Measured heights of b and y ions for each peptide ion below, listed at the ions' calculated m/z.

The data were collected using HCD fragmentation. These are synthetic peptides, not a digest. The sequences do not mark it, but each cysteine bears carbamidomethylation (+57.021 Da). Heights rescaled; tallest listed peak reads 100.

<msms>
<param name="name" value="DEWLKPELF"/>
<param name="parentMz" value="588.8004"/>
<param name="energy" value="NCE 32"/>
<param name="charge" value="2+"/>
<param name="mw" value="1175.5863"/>
<Mz>166.086 245.077 279.170 317.184 408.213 431.156 466.766 505.266 506.261 544.240 633.361 746.445 769.388 898.430 932.524 1011.515</Mz>
<relInt>100.0 44.0 24.0 2.0 2.0 58.0 3.0 81.0 14.0 21.0 70.0 43.0 3.0 31.0 33.0 15.0</relInt>
<assignment>"y1" "b2" "y2" "y5^2" "y3" "b3" "y7^2" "y4" "b8^2" "b4" "y5" "y6" "b6" "b7" "y7" "b8"</assignment>
</msms>

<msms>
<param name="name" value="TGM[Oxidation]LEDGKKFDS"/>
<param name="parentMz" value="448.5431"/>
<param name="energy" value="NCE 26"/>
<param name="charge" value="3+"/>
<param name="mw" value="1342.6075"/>
<Mz>106.050 159.076 221.077 306.112 341.182 368.145 398.695 419.196 463.217 496.240 519.759 548.238 562.276 593.276 619.790 621.787 624.335 663.265 681.357 796.384 925.426 1038.510</Mz>
<relInt>5.0 20.0 4.0 9.0 53.0 1.0 10.0 3.0 10.0 8.0 45.0 2.0 2.0 54.0 3.0 100.0 1.0 3.0 7.0 10.0 7.0 5.0</relInt>
<assignment>"y1" "b2" "y2" "b3" "y6^2" "y3" "y7^2" "b4" "y8^2" "y4" "y9^2" "b5" "b10^2" "y10^2" "b11^2" "y11^2" "y5" "b6" "y6" "y7" "y8" "y9"</assignment>
</msms>

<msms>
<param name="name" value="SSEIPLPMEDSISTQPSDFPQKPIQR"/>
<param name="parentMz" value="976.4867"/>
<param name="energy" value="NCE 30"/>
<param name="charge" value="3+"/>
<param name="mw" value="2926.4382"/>
<Mz>175.071 175.119 303.178 304.114 417.198 433.764 507.298 513.314 514.251 627.335 641.409 656.854 769.468 771.407 814.923 866.521 871.465 914.981 972.495 1013.589 1037.016 1102.536 1128.616 1151.063 1207.605 1215.648 1256.131 1312.701 1313.141 1440.759 1541.807 1628.839</Mz>
<relInt>13.6 12.5 2.3 100.0 20.5 5.7 6.8 48.9 14.8 5.7 10.2 17.0 3.4 1.1 12.5 35.2 2.3 10.2 8.0 42.0 9.1 8.0 2.3 81.8 9.1 2.3 71.6 62.5 2.3 4.5 2.3 9.1</relInt>
<assignment>"b2" "y1" "y2" "b3" "b4" "y7^2" "y8^2" "y4" "b5" "b6" "y5" "y11^2" "y6" "y13^2" "y14^2" "y7" "y15^2" "y16^2" "y17^2" "y8" "y18^2" "y19^2" "y9" "y20^2" "y21^2" "y10" "y22^2" "y11" "b24^2" "y12" "y13" "y14"</assignment>
</msms>

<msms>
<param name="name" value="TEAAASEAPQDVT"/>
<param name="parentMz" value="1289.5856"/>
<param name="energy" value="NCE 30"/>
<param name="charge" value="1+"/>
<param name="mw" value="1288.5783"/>
<Mz>231.098 302.135 334.161 373.172 444.209 462.219 531.241 559.272 630.309 660.284 731.321 846.384 1170.527</Mz>
<relInt>4.0 13.0 1.0 11.0 14.0 4.0 4.0 100.0 19.0 14.0 12.0 2.0 2.0</relInt>
<assignment>"b2" "b3" "y3" "b4" "b5" "y4" "b6" "y5" "y6" "b7" "b8" "y8" "b12"</assignment>
</msms>

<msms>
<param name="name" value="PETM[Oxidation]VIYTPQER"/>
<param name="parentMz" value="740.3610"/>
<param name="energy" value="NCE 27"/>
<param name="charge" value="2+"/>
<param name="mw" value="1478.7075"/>
<Mz>175.119 227.103 328.150 475.186 529.273 574.254 627.313 630.321 687.338 793.384 850.401 906.468 951.449 1005.536 1152.572 1253.620</Mz>
<relInt>18.0 21.0 20.0 25.0 46.0 53.0 10.0 38.0 29.0 100.0 7.0 85.0 18.0 51.0 16.0 28.0</relInt>
<assignment>"y1" "b2" "b3" "b4" "y4" "b5" "y10^2" "y5" "b6" "y6" "b7" "y7" "b8" "y8" "y9" "y10"</assignment>
</msms>